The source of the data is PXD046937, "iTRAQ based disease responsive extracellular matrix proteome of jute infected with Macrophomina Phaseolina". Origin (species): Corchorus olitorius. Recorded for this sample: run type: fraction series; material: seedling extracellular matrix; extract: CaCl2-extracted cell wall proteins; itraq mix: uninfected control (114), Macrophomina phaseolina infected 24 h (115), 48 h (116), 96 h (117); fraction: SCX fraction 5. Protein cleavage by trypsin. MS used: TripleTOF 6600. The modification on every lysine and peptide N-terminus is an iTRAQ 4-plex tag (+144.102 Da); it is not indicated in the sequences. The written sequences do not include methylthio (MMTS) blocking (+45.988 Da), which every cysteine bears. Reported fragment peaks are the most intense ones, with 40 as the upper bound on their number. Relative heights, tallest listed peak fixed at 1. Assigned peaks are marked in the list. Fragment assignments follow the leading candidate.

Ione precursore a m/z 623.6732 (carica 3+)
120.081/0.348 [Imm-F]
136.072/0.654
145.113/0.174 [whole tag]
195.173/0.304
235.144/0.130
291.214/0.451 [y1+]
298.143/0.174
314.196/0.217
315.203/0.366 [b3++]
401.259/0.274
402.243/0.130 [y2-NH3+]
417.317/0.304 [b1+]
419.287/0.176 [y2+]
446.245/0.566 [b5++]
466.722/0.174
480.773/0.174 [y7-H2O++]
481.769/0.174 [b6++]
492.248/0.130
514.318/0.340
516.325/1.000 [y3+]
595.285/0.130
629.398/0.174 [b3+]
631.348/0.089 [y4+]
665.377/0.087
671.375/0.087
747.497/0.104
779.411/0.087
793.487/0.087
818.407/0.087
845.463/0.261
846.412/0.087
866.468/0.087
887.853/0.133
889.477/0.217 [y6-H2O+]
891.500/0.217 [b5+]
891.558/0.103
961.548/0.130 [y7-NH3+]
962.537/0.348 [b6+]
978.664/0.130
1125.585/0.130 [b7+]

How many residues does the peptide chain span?
12 residues in total.

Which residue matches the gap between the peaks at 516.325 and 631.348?
Observed difference: 115.023. Matching residue: aspartate (D). Residue mass: 115.027.

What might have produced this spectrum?
KPDFDAYIDPQK (prob. 0.99)

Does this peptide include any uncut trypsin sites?
Zero.

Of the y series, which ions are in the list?
y1, y2, y3 and y4.

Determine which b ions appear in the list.
b1, b3, b5, b6 and b7.